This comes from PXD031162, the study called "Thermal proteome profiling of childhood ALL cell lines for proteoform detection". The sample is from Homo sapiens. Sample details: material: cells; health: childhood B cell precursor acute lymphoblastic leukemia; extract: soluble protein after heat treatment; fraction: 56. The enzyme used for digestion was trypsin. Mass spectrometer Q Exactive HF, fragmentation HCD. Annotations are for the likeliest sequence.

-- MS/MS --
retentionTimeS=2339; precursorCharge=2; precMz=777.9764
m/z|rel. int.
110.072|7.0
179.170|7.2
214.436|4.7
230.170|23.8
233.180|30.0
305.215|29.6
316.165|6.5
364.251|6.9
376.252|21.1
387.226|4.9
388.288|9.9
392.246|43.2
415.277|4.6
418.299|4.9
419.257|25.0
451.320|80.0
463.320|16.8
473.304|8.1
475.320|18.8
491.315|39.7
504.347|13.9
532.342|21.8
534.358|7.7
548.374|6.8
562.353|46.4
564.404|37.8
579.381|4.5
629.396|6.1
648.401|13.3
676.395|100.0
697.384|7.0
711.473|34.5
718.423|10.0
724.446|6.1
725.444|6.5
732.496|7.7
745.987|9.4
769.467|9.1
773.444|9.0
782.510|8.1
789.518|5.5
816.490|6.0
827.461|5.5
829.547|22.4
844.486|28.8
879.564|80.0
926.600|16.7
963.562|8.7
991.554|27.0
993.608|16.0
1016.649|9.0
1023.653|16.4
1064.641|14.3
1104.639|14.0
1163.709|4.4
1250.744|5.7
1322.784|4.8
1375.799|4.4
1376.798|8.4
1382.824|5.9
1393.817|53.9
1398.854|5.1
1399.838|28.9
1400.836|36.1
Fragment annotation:
y1 451.32
y2 564.40
y3 711.47
y4 782.51
y5 879.56
y6 993.61
y7 1064.64
y8 1163.71
b1 392.25
b2 491.32
b3 562.35
b4 676.40
b5 773.44
b6 844.49
b7 991.55
b8 1104.64
b2-H2O 473.30
b6-NH3 827.46
a1 364.25
a2 463.32
a3 534.36
a4 648.40
a6 816.49
a7 963.56
prec-NH3(2+) 769.47
int. PAF 316.17
whole tag 305.22
First choice: [TMTpro]-SVANPAFLK[TMTpro] (99%)
Molecular formula: C60[13C]14H121N13[15N]4O18; Mass error: -2.8 ppm; Share of listed intensity explained: 59%; Bonds covered: 8 of 8; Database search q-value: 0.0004; Precursor neutral mass: 1553.938 Da